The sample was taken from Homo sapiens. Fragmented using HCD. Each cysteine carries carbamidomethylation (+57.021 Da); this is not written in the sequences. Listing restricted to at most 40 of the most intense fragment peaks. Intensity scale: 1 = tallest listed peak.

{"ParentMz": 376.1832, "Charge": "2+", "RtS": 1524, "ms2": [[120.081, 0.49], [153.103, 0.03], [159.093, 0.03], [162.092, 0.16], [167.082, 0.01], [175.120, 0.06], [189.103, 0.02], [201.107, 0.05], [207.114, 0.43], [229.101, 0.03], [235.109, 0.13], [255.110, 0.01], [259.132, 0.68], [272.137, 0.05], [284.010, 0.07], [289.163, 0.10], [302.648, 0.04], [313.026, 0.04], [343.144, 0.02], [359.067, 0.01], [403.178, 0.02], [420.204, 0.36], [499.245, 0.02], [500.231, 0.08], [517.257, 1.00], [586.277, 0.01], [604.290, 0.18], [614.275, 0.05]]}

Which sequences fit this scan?
FSPMNR
Chance of being right: 0.99

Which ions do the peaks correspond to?
175.120 [y1]; 289.163 [y2]; 420.204 [y3]; 517.257 [y4]; 259.132 [y4^2+]; 604.290 [y5]; 302.648 [y5^2+]; 235.109 [b2]; 272.137 [y2-17]; 403.178 [y3-17]; 499.245 [y4-18]; 500.231 [y4-17]; 586.277 [y5-18]; 207.114 [a2]; 201.107 [internal-PM-28]; 229.101 [internal-PM]; 343.144 [internal-PMN]; 120.081 [imm F]

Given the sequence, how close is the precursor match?
Theory gives m/z 376.1814; the error is then +4.7 ppm.